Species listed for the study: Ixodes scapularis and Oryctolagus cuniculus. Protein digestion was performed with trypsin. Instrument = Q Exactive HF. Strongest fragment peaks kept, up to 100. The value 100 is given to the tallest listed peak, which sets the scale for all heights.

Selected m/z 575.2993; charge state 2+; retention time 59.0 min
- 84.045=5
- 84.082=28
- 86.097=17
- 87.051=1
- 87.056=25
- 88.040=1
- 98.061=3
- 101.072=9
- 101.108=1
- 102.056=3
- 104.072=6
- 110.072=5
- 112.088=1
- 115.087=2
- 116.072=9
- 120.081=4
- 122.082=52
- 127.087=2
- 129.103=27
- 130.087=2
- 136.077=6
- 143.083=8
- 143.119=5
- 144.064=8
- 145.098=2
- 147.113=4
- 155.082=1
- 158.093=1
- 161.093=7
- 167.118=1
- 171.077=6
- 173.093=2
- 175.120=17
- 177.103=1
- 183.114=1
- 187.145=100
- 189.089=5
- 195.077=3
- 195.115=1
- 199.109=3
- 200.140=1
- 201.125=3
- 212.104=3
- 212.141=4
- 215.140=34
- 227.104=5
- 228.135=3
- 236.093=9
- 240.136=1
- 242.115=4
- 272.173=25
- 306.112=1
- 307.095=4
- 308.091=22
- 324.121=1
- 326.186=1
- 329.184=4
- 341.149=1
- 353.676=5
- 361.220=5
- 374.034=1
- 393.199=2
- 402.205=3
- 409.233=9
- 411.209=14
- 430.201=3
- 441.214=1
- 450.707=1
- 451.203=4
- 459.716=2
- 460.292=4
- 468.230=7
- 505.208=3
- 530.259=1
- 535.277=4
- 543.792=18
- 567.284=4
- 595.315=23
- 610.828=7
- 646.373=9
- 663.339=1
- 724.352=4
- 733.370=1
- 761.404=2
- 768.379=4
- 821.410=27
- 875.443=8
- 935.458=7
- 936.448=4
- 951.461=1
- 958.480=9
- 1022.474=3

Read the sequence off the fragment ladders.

For precursor m/z 575.2993 and charge 2+: neutral mass 1148.584 Da.

y ladder (C-terminus first), start = water + proton (19.018):
y1 175.120: +156.102 = R
y2 272.173: +97.053 = P
y3 409.233: +137.060 = H
y4 595.315: +186.082 = W
y5 724.352: +129.037 = E
y6 821.410: +97.058 = P
y7 935.458: +114.048 = N
Interval from the last y ion to the full peptide (MH+): 214.13 = possibly L/I + T (order not shown)

b series (read from the N-terminus; start 1.007, a proton):
b2 215.140: +214.133 = possibly L/I + T (order not shown)
b3 329.184: +114.044 = N

Reading, N- to C-terminus: [214.133]NPEWHPR (unresolved stretches are given as masses).

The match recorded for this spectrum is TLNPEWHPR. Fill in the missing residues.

TL accounts for the 214.133 gap (calc. 214.132).
Its calculated mass is 1148.573 Da, and the precursor gives 1148.584.

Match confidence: 0.99
Peak identities:
* 84.045 = E-H2O immonium
* 86.097 = L/I immonium
* 87.056 = N immonium
* 102.056 = E immonium
* 110.072 = H immonium
* 112.088 = R-NH3 immonium
* 158.093 = y1-NH3
* 175.120 = y1
* 187.145 = a2
* 199.109 = internal PE-CO
* 200.140 = internal LN-CO
* 212.104 = internal NP
* 215.140 = b2
* 227.104 = internal PE
* 228.135 = internal LN
* 272.173 = y2
* 329.184 = b3
* 341.149 = internal NPE
* 353.676 = y5-H2O++
* 402.205 = y6-H2O++
* 409.233 = y3
* 411.209 = y6++
* 459.716 = y7-NH3++
* 468.230 = y7++
* 595.315 = y4
* 724.352 = y5
* 821.410 = y6
* 935.458 = y7